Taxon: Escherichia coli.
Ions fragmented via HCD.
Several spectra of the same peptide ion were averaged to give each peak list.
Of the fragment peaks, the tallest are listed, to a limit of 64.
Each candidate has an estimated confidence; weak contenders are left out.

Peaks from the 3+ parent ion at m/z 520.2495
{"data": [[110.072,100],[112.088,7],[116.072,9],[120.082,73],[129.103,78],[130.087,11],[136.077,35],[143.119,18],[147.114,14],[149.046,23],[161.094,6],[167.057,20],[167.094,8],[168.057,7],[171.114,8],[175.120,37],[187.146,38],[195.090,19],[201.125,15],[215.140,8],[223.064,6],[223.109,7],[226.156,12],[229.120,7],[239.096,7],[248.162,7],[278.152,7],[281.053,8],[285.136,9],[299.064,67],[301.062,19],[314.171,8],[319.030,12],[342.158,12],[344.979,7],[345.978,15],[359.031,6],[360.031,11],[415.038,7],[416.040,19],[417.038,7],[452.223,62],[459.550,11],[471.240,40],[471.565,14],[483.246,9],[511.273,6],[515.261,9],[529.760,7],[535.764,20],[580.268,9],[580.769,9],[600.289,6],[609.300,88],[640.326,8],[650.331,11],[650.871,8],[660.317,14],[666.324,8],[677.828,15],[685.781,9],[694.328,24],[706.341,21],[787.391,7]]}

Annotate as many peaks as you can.
y1 +R at 175.120 | y6++ at 471.240 | y7++ +E at 535.764 | y8++ +F at 609.300 | y9++ +H at 677.828 | y9+++ at 452.223 | y10++ +G at 706.341 | b3 +FGH at 342.158 | y4-NH3 at 640.326 | y5-NH3 at 787.391 | y8-H2O++ at 600.289 | imm H at 110.072 | imm R-NH3 at 112.088 | imm F at 120.082 | imm Y at 136.077

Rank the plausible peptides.
FGHFEHFYYRR
P(correct): 99%